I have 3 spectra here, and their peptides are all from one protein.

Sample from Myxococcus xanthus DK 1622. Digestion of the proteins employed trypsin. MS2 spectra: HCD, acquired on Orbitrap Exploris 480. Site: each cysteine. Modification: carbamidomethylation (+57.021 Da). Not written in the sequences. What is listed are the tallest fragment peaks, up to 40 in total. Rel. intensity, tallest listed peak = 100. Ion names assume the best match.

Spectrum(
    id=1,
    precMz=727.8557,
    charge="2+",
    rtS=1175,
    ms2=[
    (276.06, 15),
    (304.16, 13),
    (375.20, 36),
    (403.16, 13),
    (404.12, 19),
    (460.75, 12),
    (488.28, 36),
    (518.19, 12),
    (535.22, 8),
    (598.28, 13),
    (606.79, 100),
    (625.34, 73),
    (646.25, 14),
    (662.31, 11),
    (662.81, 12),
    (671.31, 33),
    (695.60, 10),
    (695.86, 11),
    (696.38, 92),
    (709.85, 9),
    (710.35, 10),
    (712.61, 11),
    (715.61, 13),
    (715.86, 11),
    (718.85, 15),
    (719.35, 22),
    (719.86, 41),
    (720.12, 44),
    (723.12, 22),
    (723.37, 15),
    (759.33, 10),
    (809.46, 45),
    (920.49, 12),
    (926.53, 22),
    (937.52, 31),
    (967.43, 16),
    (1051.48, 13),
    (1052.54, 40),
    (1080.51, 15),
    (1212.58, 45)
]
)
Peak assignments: 304.16 = y2+ | 375.20 = y3+ | 488.28 = y4+ | 625.34 = y5+ | 696.38 = y6+ | 809.46 = y7+ | 937.52 = y8+ | 1052.54 = y9+ | 1212.58 = y10+ | 606.79 = y10++ | 671.31 = y11++ | 403.16 = b3+ | 518.19 = b4+ | 646.25 = b5+ | 759.33 = b6+ | 967.43 = b8+ | 1080.51 = b9+ | 920.49 = y8-NH3+ | 460.75 = y8-NH3++ | 598.28 = y10-NH3++ | 662.31 = y11-H2O++ | 718.85 = prec-H2O++ | 719.35 = prec-NH3++ | 276.06 = int. CD | 404.12 = int. CDQ
Candidate sequences:
1. LECDQLAHLAER, probability 99%

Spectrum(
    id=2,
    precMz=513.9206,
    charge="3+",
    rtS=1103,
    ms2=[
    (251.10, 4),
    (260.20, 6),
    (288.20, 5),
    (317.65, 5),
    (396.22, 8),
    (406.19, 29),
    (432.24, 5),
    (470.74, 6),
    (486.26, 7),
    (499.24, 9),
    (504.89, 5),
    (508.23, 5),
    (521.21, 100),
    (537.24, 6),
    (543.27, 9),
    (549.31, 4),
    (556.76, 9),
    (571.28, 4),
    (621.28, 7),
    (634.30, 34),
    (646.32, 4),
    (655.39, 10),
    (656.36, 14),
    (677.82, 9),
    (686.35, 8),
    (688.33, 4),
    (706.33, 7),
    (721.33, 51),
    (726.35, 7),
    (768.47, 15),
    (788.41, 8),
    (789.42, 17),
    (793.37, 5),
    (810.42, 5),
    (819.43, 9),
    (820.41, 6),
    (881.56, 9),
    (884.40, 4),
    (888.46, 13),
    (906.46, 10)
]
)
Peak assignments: 406.19 = y3+ | 521.21 = y4+ | 634.30 = y5+ | 317.65 = y5++ | 721.33 = y6+ | 884.40 = y7+ | 486.26 = b4+ | 656.36 = b6+ | 819.43 = b7+ | 906.46 = b8+ | 888.46 = b8-H2O+ | 251.10 = int. YS
Candidate sequences:
1. IKEDIGYSIDCAR, probability 99%

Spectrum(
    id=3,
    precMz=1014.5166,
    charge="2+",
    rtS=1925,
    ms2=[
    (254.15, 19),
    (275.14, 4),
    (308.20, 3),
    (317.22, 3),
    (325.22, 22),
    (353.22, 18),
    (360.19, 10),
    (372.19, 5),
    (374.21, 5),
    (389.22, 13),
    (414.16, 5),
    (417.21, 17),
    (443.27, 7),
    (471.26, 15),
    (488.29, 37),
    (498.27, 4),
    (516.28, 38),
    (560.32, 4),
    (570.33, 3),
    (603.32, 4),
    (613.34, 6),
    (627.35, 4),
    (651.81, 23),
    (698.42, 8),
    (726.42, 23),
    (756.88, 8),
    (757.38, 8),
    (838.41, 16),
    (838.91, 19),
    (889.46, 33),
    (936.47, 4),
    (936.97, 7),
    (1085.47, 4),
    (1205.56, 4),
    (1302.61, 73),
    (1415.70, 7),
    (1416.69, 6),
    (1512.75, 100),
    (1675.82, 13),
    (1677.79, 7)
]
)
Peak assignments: 560.32 = y5+ | 889.46 = y8+ | 1205.56 = y12+ | 1302.61 = y13+ | 651.81 = y13++ | 1415.70 = y14+ | 1512.75 = y15+ | 756.88 = y15++ | 1675.82 = y16+ | 838.41 = y16++ | 936.47 = y18++ | 254.15 = b3+ | 353.22 = b4+ | 516.28 = b5+ | 613.34 = b6+ | 726.42 = b7+ | 498.27 = b5-H2O+ | 325.22 = a4+ | 488.29 = a5+ | 698.42 = a7+ | 308.20 = int. PLP | 360.19 = int. PVY | 374.21 = int. YPL | 414.16 = int. PGGSD | 417.21 = int. GPVY | 471.26 = int. YPLP | 570.33 = int. PVYPL | 757.38 = y15++ M+1 | 838.91 = y16++ M+1 | 936.97 = y18++ M+1
Candidate sequences:
1. VGPVYPLPGGSDPTMGWVAK, probability 99%

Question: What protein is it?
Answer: Uncharacterized protein (MXAN_2098, Q1DAJ7).

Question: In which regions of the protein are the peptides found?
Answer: VGPVYPLPGGSDPTMGWVAK (65-84), IKEDIGYSIDCAR (125-137), LECDQLAHLAER (214-225).

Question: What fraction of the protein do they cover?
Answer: The sequence coverage is 45 of 302 residues, equal to 15%.